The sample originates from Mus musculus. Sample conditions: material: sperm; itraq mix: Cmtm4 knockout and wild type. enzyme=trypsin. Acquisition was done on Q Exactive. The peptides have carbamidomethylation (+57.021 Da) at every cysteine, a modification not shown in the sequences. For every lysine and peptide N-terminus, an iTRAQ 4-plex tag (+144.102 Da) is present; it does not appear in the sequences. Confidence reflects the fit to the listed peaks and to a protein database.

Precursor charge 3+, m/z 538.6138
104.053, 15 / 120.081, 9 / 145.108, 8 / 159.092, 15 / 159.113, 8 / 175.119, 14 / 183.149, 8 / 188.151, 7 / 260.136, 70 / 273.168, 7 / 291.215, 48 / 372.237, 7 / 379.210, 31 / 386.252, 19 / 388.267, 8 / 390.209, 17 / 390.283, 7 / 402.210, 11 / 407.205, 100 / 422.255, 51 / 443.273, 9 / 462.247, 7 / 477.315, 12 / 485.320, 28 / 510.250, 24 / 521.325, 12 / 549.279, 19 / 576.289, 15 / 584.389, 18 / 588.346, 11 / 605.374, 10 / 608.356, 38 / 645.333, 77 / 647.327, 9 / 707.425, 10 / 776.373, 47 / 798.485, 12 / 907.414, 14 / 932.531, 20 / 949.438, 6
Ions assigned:
M immonium 104.05
whole tag 145.11
b1 273.17
y1 291.22
b2 372.24
y2 422.26
b3 443.27
y3 521.33
y4 608.36
b5 645.33
y5 707.43
b6 776.37
b7 907.41
Possible peptides:
* QVASDMMVSVMK 99%
PTMs: only the fixed ones
Calculated mass: 1612.8230 Da
Bond coverage: 10 of 11
Specificity: one end was not made by the enzyme
Stretches of unproven order: S4-D5